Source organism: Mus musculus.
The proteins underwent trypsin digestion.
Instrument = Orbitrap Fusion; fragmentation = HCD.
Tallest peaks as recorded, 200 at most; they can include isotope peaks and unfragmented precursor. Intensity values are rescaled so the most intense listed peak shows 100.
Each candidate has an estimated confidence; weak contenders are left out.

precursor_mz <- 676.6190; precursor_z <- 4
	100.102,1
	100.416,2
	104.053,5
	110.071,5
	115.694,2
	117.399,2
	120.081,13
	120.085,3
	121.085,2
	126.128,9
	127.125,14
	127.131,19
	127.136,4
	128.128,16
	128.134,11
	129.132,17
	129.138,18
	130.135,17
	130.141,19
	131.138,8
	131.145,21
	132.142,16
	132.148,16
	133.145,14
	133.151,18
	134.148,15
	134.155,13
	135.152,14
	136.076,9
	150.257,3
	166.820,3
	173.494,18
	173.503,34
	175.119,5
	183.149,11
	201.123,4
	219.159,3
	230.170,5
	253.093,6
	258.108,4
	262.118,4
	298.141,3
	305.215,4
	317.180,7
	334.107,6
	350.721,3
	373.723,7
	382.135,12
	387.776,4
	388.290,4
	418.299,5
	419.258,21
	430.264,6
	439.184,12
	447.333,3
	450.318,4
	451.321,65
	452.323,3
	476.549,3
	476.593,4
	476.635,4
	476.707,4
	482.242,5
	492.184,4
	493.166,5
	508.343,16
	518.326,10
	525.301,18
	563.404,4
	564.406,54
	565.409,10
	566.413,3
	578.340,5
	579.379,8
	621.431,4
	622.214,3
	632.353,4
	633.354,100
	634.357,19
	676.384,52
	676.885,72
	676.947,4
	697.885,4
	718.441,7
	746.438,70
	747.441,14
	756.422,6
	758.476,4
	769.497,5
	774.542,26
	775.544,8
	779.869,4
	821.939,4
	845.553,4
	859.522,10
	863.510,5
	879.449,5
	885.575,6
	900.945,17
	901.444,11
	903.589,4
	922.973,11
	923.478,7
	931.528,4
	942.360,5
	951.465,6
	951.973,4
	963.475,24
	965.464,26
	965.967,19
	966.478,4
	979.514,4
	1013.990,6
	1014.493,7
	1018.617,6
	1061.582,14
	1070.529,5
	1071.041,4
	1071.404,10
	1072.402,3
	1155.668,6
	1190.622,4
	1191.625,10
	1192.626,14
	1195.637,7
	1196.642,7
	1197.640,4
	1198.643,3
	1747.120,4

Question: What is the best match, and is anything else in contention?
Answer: (tmtpro)-NVDLLSDMVQEHDEPILK(tmtpro) [0.99]

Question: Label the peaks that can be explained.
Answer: imm. M (104.053); imm. H (110.071); reporter (126.128); reporter (127.125); reporter (127.131); reporter (127.136); reporter (128.128); reporter (128.134); reporter (129.132); reporter (129.138); reporter (130.135); reporter (130.141); reporter (131.138); reporter (131.145); reporter (132.142); reporter (132.148); reporter (133.145); reporter (133.151); reporter (134.148); reporter (134.155); reporter (135.152); internal LS (201.123); internal HD (253.093); internal QE (258.108); tag ion (305.215); internal SDM (334.107); internal EHD (382.135); y4^2 (387.776); b1 (419.258); y1 (451.321); y1 13C (452.323); b2 (518.326); y2 (564.406); y2 13C (565.409); y2 13C2 (566.413); y7^2 (578.340); b3 (633.354); b3 13C (634.357); y9-H2O^2 (697.885); a4 (718.441); b4 (746.438); b4 13C (747.441); y10^2 (756.422); y4 (774.542); y4 13C (775.544); y11^2 (821.939); b5 (859.522); y5-H2O (885.575); b13^2 (900.945); b13^2 13C (901.444); y5 (903.589); y13^2 (922.973); y13^2 13C (923.478); b14^2 (965.464); b14^2 13C (965.967); y14^2 (979.514); b15^2 (1013.990); b15^2 13C (1014.493); y6 (1018.617); b7 (1061.582); b16^2 (1070.529); y7 (1155.668); b8 (1192.626)

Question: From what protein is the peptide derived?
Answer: Nucleosome assembly protein 1-like 1 (Nap1l1, P28656), residues 177 to 194.